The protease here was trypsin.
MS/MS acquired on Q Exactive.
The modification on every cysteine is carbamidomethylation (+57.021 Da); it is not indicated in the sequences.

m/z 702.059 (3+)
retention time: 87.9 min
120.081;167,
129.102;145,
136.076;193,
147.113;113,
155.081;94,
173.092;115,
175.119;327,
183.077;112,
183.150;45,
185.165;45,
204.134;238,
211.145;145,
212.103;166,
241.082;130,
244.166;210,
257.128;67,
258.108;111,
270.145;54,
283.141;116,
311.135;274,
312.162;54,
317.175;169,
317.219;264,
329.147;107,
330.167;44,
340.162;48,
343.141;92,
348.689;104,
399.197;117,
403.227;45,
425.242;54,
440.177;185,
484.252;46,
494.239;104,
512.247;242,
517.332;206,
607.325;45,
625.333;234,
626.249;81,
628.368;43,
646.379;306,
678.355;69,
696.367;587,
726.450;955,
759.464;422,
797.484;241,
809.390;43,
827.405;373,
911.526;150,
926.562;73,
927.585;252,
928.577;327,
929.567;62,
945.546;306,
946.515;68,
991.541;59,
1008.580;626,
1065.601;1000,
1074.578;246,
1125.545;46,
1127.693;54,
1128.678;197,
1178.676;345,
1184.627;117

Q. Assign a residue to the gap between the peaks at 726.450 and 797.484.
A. gap=71.034; residue=alanine (A); residue mass=71.037

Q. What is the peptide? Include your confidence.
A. PTGGAGAIAMVIGPNAPLIIDR
Confidence in the match: secure, 99%

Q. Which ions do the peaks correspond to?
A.
- int GP, 155.081
- y1, 175.119
- int PL-CO, 183.150
- int PL, 211.145
- int PN, 212.103
- int PNA, 283.141
- int GPNA, 340.162
- y3, 403.227
- a7, 484.252
- b7-H2O, 494.239
- b7, 512.247
- b8-H2O, 607.325
- b8, 625.333
- b9-H2O, 678.355
- b9, 696.367
- y6, 726.450
- y7, 797.484
- b10-H2O, 809.390
- b10, 827.405
- y8, 911.526
- y9-NH3, 991.541
- y9, 1008.580
- y10, 1065.601
- y11, 1178.676

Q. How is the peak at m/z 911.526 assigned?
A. Peak at m/z 911.526, assigned y8: the last 8 residues (NAPLIIDR), charge 1+.

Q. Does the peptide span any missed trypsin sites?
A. No, none.